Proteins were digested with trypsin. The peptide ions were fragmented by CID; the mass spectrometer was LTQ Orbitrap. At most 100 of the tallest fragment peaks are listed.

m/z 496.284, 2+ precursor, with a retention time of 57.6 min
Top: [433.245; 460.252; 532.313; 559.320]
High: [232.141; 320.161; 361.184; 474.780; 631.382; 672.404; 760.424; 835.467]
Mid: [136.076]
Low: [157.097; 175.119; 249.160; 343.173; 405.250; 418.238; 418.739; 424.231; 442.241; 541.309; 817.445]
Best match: unassigned